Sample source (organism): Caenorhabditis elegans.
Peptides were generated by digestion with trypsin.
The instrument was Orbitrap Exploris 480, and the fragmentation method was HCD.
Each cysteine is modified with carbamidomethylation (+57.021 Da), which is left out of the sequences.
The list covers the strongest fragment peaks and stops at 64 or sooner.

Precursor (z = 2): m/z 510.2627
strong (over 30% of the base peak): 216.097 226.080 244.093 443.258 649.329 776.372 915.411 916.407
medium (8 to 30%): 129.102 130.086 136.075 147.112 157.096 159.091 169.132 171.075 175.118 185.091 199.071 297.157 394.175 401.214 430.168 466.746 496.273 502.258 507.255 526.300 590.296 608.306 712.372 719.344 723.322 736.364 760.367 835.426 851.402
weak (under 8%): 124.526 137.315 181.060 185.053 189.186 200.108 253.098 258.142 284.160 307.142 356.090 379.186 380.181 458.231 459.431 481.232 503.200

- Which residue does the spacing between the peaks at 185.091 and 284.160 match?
  The distance between the peaks is 99.069, which fits the residue mass of valine (V), 99.068.

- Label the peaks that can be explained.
  129.102: y1-H2O
130.086: y1-NH3
147.112: y1
157.096: a2
185.091: b2
284.160: b3
307.142: y2
394.175: y3
458.231: y8-NH3^2
466.746: y8^2
507.255: y4
590.296: y5-H2O
608.306: y5
719.344: y6-NH3
736.364: y6
835.426: y7

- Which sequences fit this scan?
  SPVQTISCK - 99%